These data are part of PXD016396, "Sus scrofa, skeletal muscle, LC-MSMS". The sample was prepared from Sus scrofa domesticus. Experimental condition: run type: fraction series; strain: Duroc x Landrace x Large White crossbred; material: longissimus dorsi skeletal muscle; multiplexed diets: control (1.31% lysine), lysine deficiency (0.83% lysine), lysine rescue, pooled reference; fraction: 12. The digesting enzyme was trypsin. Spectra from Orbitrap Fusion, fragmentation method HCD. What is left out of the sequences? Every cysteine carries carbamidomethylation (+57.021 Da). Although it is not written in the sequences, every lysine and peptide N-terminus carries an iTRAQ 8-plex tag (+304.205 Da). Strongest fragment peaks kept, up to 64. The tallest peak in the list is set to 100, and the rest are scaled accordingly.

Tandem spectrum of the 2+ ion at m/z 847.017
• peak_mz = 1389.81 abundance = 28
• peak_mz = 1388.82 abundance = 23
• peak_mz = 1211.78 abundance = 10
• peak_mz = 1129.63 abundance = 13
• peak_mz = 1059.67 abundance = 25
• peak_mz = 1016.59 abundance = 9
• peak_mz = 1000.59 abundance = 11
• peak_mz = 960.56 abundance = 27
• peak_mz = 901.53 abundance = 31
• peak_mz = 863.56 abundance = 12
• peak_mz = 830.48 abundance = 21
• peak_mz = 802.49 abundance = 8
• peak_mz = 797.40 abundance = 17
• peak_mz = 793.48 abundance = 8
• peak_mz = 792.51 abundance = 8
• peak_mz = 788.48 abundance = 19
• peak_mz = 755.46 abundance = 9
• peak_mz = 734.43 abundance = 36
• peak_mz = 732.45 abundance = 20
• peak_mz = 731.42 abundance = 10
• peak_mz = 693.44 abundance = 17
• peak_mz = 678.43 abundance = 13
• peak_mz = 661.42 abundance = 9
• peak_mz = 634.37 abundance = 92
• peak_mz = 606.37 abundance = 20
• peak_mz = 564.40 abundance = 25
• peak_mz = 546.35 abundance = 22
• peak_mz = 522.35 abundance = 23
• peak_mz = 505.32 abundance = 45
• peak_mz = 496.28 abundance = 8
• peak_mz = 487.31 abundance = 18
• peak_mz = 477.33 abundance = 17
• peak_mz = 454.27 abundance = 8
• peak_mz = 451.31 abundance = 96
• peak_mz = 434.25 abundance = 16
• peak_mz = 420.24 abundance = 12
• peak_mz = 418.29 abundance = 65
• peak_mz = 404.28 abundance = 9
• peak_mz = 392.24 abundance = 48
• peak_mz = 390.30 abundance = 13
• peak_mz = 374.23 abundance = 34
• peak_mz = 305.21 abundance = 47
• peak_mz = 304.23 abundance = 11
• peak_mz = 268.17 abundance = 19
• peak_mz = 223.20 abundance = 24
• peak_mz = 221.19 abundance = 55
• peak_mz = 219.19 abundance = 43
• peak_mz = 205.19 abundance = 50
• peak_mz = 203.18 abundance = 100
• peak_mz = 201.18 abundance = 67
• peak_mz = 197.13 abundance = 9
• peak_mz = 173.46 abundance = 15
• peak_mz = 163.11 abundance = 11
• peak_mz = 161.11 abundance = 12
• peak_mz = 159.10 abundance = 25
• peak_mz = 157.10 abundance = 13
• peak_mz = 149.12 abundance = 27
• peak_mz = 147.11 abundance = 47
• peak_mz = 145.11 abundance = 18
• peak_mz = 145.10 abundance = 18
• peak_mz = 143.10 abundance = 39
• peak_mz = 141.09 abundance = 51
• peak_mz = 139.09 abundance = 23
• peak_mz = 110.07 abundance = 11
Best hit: SLEPVAVELK
Assignment confidence: very high, 99%
Also possible: nothing close
Molecular formula: C63[13C]14H133N17[15N]2O22; Theoretical neutral mass: 1692.0283 Da; Matched intensity: 31%; Bonds covered: 9 of 9; Specificity: one end was not made by the enzyme; Residues the ladder does not order: none
Peak assignments: 451.31 y1, 564.40 y2, 693.44 y3, 792.51 y4, 1059.67 y7, 392.24 b1, 505.32 b2, 634.37 b3, 731.42 b4, 830.48 b5, 901.53 b6, 1000.59 b7, 1129.63 b8, 487.31 b2-H2O, 477.33 a2, 606.37 a3, 802.49 a5, 268.17 int(PVA)